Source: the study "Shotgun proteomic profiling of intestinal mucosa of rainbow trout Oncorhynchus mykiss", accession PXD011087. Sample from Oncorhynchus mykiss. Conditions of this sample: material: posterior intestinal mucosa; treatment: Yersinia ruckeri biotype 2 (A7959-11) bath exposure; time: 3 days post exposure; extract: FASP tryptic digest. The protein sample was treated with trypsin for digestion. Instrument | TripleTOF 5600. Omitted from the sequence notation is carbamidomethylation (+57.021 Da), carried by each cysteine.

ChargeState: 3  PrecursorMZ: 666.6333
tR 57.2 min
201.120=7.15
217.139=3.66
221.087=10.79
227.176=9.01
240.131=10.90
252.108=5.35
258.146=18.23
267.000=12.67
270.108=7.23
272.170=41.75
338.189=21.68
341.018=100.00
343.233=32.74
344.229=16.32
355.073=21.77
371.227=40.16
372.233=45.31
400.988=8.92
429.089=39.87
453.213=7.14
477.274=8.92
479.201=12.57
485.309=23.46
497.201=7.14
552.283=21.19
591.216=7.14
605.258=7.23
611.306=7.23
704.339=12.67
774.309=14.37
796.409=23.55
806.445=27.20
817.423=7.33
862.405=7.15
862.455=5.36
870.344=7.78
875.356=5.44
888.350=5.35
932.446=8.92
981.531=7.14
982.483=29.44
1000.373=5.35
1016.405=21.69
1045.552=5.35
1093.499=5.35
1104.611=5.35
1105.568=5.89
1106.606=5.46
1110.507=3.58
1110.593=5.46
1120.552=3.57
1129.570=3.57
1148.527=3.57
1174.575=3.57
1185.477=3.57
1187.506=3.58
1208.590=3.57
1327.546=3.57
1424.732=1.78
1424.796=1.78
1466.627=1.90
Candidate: HNSGTYNNQWMIVDYR (99%)
Modifications: none; Chemical formula: C87H124N26O27S; Mass error: -3.5 ppm; Bond coverage: 9 of 15; Precursor neutral mass: 1996.878 Da; Residues whose order the peaks leave open: H1-N2, S3-T5, Y6-N7, M11-I12, Y15-R16
Assignments:
b2: 252.108
y2: 338.189
y3: 453.213
b5-H2O: 479.201
b5: 497.201
y4: 552.283
b7: 774.309
y6: 796.409
b8-H2O: 870.344
b8: 888.350
y7: 982.483
b9: 1016.405
y8-NH3: 1093.499
b10-NH3: 1185.477